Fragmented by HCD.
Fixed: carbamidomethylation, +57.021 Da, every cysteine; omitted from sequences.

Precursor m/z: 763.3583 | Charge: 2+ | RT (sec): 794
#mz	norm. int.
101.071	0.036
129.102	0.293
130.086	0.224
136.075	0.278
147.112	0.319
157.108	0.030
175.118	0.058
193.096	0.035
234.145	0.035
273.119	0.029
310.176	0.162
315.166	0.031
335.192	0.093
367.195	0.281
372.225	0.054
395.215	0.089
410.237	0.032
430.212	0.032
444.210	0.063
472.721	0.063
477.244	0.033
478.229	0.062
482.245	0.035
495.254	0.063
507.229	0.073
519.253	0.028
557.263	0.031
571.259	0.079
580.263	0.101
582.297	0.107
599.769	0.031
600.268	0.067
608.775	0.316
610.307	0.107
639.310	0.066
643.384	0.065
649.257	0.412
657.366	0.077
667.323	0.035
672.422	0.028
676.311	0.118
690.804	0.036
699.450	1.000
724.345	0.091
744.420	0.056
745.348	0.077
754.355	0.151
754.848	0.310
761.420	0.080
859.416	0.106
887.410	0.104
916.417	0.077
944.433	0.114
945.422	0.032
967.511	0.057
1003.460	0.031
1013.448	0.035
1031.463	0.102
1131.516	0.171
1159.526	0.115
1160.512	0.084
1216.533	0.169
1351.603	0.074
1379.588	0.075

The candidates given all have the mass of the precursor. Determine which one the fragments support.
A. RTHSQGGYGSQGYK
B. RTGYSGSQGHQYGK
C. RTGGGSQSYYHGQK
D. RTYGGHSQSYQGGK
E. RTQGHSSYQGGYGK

Answer: A
Ion types: b and y; matched: 23 for A, 7 for B, 2 for C, 5 for D and 7 for E.

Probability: 99%
Peak assignments: 147.112 [y1], 608.775 [b12++], 754.848 [precursor-NH3++], 129.102 [y1-H2O], 367.195 [y3], 136.075 [Imm-Y], 130.086 [y1-NH3], 1131.516 [y11], 1216.533 [b12], 310.176 [y2], 754.355 [precursor-H2O++], 676.311 [y13-H2O++], 1159.526 [b11], 944.433 [b9], 582.297 [y5], 610.307 [b5], 859.416 [a8], 887.410 [b8], 1031.463 [b10], 580.263 [b11++], 724.345 [b7], 395.215 [b3], 571.259 [b11-H2O++], 916.417 [y9], 1379.588 [b13], 1351.603 [y13-H2O], 507.229 [b10-H2O++], 600.268 [b12-NH3++], 639.310 [y6], 444.210 [b8++], 495.254 [y4], 472.721 [b9++], 478.229 [y4-NH3], 101.071 [Imm-Q], 482.245 [b4], 667.323 [b6], 1013.448 [b10-H2O], 477.244 [y4-H2O], 599.769 [b12-H2O++], 273.119 [internal SQG]